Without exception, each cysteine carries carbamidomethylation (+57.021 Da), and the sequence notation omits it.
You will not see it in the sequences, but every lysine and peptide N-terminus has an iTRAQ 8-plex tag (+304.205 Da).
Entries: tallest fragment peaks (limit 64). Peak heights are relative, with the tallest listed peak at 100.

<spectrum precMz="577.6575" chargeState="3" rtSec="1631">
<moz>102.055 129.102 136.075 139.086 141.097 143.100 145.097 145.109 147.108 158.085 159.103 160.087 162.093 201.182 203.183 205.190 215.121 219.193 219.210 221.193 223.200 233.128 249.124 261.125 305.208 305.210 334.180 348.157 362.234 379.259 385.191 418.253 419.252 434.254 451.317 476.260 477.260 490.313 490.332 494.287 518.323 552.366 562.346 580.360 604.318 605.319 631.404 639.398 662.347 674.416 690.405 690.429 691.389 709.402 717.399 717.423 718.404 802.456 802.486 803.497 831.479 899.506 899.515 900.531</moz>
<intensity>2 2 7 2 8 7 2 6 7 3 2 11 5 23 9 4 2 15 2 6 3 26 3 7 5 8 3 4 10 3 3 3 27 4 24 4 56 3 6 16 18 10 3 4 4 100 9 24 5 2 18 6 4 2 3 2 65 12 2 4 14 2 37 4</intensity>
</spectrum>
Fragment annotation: 102.06 (E immonium); 305.21 (cleaved tag); 419.25 (b1); 451.32 (y1); 490.33 (a2); 518.32 (b2); 562.35 (y2-H2O); 580.36 (y2); 631.40 (b3); 691.39 (y3-H2O); 709.40 (y3)
Candidate: NVIFEDEEK 0.90
Modified residues: only the fixed ones; Calculated monoisotopic mass: 1729.9348 Da; Error: +9.2 ppm; Intensity explained: 15%; Cleavages seen: 6 of 8; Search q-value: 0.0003; Protein: ADP-ribosylation factor-binding protein GGA1 (Gga1, Q8R0H9); Residues: 166-174; Neutral mass: 1729.951 Da

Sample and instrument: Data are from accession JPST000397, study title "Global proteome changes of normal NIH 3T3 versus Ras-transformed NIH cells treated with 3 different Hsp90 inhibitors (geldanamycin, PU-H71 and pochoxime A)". The sample originates from Mus musculus. An isogenic pair of normal and Ras-transformed NIH-3T3 mouse fibroblasts was used to test how three chemically different Hsp90 inhibitors (geldanamycin, PU-H71, pochoxime A) change the proteome, and whether transformed cells are more sensitive. Cells were treated at IC25 doses or with DMSO for 24 h, and the eight conditions were multiplexed with iTRAQ 8-plex in three biological experiments, each fractionated before LC-MS/MS. Sample details: material: cultured fibroblast cells; time: 24 h treatment; medium: DMEM with 10% fetal bovine serum; mixed in run: normal NIH-3T3 and Ras-transformed NIH-3T3 cells treated with vehicle (DMSO), geldanamycin, PU-H71 or pochoxime A. The digest was prepared with trypsin. Data acquired on TripleTOF 5600.